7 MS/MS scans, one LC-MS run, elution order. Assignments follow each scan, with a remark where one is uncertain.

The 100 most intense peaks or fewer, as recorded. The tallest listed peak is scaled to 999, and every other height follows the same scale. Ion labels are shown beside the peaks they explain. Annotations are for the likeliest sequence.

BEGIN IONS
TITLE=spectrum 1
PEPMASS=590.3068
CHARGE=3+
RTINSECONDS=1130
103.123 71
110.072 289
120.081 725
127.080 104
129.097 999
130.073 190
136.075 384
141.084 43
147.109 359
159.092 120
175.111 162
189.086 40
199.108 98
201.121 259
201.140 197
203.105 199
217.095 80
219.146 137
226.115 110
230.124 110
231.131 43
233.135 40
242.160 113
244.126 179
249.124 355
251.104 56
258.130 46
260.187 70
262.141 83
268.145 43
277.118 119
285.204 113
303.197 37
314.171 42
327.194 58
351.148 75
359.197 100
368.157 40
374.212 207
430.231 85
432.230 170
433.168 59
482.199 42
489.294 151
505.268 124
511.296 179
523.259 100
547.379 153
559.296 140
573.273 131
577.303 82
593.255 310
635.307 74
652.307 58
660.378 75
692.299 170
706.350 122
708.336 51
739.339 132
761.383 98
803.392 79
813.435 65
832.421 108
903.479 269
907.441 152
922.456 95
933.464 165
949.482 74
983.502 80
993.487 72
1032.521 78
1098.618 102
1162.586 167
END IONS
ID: not identified

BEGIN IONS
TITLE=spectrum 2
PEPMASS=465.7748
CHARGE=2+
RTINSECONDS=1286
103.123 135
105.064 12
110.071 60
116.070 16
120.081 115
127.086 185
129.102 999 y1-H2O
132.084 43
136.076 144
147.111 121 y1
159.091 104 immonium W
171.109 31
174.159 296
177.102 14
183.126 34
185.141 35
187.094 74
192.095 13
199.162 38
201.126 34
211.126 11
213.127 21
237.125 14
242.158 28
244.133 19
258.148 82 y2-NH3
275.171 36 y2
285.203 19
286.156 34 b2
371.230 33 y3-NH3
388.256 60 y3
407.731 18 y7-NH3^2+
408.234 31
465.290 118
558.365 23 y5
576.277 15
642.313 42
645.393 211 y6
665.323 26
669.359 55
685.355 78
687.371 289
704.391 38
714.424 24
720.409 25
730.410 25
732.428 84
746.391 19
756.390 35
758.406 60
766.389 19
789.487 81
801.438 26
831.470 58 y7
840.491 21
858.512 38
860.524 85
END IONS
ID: VWSAVLQK
Conf.: 90%
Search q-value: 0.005

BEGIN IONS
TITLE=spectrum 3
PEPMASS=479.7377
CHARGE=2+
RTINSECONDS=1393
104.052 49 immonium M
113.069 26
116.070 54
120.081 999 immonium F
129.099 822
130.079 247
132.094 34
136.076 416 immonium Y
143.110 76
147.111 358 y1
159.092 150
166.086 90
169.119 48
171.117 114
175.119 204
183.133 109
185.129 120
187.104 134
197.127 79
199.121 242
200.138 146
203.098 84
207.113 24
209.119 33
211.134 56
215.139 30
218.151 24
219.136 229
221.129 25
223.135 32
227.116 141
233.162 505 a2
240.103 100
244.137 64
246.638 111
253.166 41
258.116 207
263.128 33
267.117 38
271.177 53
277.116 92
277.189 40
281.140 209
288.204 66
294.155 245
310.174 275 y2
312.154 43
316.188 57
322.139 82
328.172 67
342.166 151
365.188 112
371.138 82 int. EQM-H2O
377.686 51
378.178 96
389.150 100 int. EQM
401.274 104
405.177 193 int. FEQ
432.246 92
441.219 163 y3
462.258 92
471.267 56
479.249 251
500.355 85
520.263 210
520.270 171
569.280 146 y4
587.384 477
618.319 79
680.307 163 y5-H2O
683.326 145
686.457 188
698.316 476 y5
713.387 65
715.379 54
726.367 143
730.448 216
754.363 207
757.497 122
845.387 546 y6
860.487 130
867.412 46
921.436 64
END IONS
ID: LFEQMYK
Conf.: 95%
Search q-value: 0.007
Probable second peptide in the scan: RHPEYAVSVLLR/3 at m/z 480.61, with y1 175.12, y2 288.20, y4 500.36, b4 520.26, y5 587.38, b5 683.33, y6 686.46, b6 754.36, y7 757.50

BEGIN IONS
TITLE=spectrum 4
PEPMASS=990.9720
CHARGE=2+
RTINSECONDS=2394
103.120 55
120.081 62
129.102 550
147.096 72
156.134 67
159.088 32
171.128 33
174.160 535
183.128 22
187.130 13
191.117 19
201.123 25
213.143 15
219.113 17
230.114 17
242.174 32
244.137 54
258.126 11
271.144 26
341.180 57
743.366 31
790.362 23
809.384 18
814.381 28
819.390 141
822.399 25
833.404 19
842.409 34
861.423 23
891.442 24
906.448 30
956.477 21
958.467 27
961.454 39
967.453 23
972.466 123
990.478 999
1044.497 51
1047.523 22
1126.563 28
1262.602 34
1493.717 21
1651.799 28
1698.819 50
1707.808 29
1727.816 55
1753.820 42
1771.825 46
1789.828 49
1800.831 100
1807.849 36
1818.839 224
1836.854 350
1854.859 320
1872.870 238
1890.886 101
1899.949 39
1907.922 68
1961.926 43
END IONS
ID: no peptide assigned

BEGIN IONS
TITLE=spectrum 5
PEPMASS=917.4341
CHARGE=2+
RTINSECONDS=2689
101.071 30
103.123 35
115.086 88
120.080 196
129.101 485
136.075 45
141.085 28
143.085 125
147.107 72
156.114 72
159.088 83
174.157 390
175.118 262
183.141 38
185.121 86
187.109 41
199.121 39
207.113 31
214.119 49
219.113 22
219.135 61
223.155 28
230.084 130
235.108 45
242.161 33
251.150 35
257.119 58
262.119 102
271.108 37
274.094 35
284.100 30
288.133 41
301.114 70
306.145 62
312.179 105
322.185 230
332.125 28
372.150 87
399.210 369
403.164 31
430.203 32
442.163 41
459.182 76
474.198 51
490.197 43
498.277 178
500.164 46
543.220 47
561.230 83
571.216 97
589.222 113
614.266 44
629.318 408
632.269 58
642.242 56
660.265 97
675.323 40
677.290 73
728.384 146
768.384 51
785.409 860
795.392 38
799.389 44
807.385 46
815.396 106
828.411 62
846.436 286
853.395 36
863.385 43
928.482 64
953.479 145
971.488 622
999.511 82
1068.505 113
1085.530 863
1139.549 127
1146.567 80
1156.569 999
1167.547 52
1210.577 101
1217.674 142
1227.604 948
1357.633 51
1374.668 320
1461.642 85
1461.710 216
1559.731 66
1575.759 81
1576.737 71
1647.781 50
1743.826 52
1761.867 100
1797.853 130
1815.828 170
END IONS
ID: no confident match

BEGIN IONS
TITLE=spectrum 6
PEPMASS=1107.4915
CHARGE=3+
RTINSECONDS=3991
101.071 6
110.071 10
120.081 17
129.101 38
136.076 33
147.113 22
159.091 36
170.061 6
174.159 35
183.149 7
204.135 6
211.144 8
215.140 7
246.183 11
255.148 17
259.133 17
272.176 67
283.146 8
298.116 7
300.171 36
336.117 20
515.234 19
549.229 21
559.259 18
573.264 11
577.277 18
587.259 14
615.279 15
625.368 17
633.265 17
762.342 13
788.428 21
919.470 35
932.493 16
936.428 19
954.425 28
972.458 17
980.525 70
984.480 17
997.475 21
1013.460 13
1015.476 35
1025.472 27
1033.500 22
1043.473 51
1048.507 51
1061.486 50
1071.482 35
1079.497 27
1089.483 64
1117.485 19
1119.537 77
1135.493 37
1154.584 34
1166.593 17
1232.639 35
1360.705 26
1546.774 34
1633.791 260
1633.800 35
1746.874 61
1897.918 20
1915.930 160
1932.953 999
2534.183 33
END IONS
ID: unassigned

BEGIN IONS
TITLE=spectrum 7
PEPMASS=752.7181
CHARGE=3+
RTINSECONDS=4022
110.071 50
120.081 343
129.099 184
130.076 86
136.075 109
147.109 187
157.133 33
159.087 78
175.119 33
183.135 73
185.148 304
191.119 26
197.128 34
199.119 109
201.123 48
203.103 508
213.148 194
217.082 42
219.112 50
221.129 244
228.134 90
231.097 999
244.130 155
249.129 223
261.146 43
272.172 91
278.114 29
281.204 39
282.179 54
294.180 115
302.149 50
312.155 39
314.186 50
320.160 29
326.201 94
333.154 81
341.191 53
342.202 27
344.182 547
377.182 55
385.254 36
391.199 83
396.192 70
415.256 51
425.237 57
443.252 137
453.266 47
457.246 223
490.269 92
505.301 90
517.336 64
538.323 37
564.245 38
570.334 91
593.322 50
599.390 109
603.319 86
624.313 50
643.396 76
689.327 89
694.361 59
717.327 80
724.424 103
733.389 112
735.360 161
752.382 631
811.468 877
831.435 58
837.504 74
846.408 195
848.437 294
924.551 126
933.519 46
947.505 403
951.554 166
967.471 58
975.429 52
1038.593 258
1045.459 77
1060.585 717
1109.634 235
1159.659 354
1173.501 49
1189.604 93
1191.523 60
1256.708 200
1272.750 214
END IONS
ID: none found

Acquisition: Proteins were digested with trypsin.